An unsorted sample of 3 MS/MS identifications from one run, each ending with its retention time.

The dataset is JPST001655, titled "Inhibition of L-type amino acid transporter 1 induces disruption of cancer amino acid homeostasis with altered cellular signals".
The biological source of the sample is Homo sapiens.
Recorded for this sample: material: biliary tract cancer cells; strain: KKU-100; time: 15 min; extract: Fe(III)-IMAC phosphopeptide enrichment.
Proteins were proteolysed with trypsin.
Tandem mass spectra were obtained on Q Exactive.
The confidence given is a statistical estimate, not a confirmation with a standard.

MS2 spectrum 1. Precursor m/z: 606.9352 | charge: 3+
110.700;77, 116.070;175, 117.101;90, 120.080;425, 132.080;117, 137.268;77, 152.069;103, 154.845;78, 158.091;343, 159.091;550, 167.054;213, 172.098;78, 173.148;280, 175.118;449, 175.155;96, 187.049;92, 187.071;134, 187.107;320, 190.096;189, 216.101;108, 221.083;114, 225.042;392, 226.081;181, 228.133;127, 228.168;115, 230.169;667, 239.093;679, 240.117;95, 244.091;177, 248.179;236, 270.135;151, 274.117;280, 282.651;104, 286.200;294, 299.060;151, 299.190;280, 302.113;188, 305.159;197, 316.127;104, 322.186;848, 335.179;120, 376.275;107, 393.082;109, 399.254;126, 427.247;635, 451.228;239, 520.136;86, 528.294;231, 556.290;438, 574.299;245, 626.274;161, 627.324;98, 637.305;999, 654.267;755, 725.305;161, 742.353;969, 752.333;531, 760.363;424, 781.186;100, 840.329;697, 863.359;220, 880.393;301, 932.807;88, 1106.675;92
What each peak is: 175.118 [y1 +R], 322.186 [y2 +F], 451.228 [y3 +E], 637.305 [y4 +W], 752.333 [y5 +D], 880.393 [y6 +Q], 654.267 [b3 +[TMT6plex]-S[Phospho]QE], 725.305 [b4 +A], 840.329 [b5 +D], 158.091 [y1-NH3], 305.159 [y2-NH3], 863.359 [y6-NH3], 427.247 [b2-H3PO4], 556.290 [b3-H3PO4], 627.324 [b4-H3PO4], 742.353 [b5-H3PO4], 626.274 [a3], 187.071 [int. AD], 228.133 [int. VQ], 244.091 [int. QD], 274.117 [int. DW-CO], 302.113 [int. DW], 316.127 [int. WE], 120.080 [immonium F], 159.091 [immonium W], 230.169 [whole tag]
Rank 1: [TMT6plex]-S[Phospho]QEADVQDWEFR (very strong, 99%)
tR = 76.5 min

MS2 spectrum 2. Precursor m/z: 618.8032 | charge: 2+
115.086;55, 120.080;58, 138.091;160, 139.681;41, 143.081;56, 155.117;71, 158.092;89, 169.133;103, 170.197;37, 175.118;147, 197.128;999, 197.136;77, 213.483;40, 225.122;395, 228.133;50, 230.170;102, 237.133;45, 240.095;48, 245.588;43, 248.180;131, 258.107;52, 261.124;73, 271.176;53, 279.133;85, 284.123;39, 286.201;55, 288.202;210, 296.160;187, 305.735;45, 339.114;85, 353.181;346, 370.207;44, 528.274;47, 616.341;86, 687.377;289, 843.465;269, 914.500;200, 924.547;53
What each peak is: 175.118 [y1 +R], 288.202 [y2 +I], 616.341 [y5 +AQE], 687.377 [y6 +A], 843.465 [y8 +GV], 914.500 [y9 +A], 158.092 [y1-NH3], 271.176 [y2-NH3], 528.274 [y4-NH3], 225.122 [b2-H3PO4], 296.160 [b3-H3PO4], 353.181 [b4-H3PO4], 115.086 [int. AA-CO], 143.081 [int. AA], 228.133 [int. AGV], 240.095 [int. QE-H2O], 258.107 [int. QE], 370.207 [int. VAAQ]
Rank 1: [Acetyl]-S[Phospho]IAGVAAQEIR (very strong, 99%)
tR = 73.9 min

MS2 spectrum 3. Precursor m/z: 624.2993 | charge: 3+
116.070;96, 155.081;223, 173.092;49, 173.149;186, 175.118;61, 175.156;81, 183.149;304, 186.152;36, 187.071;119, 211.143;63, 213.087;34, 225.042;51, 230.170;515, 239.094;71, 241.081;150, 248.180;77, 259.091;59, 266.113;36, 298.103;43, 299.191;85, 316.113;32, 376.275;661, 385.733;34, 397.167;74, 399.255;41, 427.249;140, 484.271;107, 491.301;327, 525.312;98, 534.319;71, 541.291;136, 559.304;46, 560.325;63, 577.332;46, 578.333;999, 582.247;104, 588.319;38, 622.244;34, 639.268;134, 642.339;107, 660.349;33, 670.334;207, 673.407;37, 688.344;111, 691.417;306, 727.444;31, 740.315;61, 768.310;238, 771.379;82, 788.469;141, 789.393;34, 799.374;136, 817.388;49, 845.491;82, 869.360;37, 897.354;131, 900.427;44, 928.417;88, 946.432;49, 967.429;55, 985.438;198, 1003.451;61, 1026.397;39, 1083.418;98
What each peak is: 376.275 [y1 +K[TMT6plex]], 491.301 [y2 +D], 578.333 [y3 +S], 691.417 [y4 +L], 788.469 [y5 +P], 845.491 [y6 +G], 397.167 [b1 +[TMT6plex]-S[Phospho]], 582.247 [b3 +QG], 639.268 [b4 +G], 768.310 [b5 +E], 897.354 [b6 +E], 1026.397 [b7 +E], 1083.418 [b8 +G], 560.325 [y3-H2O], 673.407 [y4-H2O], 385.733 [y5-H2O(2+)], 427.249 [b2-H3PO4], 484.271 [b3-H3PO4], 541.291 [b4-H3PO4], 622.244 [b4-NH3], 670.334 [b5-H3PO4], 799.374 [b6-H3PO4], 928.417 [b7-H3PO4], 985.438 [b8-H3PO4], 740.315 [a5], 869.360 [a6], 155.081 [int. GP], 183.149 [int. PL-CO], 187.071 [int. GE], 211.143 [int. PL], 241.081 [int. EE-H2O], 259.091 [int. EE], 298.103 [int. GEE-H2O], 316.113 [int. GEE], 230.170 [whole tag]
Rank 1: [TMT6plex]-S[Phospho]QGGEEEGPLSDK[TMT6plex] (very strong, 99%)
tR = 58.0 min